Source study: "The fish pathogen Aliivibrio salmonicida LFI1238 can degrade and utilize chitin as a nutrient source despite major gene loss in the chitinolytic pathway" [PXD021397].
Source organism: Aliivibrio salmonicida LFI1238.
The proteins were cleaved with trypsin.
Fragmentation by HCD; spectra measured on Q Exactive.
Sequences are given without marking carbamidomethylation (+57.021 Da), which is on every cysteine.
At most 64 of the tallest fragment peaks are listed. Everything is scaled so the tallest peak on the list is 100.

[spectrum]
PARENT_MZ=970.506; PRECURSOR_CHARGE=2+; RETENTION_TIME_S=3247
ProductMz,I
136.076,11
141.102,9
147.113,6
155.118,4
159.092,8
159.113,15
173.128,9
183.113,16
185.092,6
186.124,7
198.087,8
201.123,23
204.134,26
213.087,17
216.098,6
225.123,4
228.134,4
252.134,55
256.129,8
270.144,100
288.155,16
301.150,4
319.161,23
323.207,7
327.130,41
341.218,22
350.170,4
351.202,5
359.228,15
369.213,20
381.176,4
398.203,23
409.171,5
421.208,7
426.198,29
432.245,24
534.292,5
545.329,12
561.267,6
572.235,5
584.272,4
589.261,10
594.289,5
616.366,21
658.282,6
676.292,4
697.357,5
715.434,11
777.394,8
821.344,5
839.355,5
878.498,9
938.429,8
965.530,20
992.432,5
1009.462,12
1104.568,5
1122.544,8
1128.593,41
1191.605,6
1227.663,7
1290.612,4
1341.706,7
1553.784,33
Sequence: LSSVPDNVYSYVAIIDGK
Confidence: very strong
Calculated mass: 1938.9939 Da
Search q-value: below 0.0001
Taxon: Aliivibrio salmonicida
Neutral mass: 1938.997 Da
Stretches of unproven order: L1-S2, P5-D6
Interpreted peaks: 136.076: Y immonium | 147.113: y1 | 173.128: a2 | 183.113: b2-H2O | 185.092: internal PD-CO | 186.124: y2-H2O | 201.123: b2 | 204.134: y2 | 213.087: internal PD | 270.144: b3-H2O | 288.155: b3 | 301.150: y3-H2O | 319.161: y3 | 327.130: internal PDN | 350.170: internal VYS | 369.213: b4-H2O | 421.208: internal SYVA | 426.198: internal VPDN | 432.245: y4 | 545.329: y5 | 589.261: internal PDNVY | 616.366: y6 | 676.292: internal PDNVYS | 715.434: y7 | 777.394: y14 2+ | 878.498: y8 | 965.530: y9 | 1128.593: y10 | 1227.663: y11 | 1341.706: y12 | 1553.784: y14